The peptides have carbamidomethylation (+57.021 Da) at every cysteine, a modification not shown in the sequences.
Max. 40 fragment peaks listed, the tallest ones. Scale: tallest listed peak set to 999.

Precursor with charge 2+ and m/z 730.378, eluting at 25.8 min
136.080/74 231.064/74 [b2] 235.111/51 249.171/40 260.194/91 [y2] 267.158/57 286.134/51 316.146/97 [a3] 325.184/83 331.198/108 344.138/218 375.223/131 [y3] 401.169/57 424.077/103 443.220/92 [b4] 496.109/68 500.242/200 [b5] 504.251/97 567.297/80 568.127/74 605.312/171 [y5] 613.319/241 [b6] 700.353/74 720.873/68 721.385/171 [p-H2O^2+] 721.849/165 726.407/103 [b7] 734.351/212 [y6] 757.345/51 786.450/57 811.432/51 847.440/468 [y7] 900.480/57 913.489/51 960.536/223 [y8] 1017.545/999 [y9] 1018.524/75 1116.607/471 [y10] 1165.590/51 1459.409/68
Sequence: DDIVGILETEDIK - 0.99
Molecular formula: C63H106N14O25; Calculated mass: 1458.7454 Da; Explained intensity: 66%; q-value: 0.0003; Protein match: 20 kDa chaperonin, chloroplastic (CPN20, O65282); Position in protein: 146-158; Protein's organism: Arabidopsis thaliana; Specificity: one end was not made by the enzyme; Residues whose order the peaks leave open: T9-E10, I12-K13

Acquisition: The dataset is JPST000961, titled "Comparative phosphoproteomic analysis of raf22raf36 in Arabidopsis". Sample origin: Arabidopsis thaliana. The protease used was trypsin. Data acquired on TripleTOF 5600.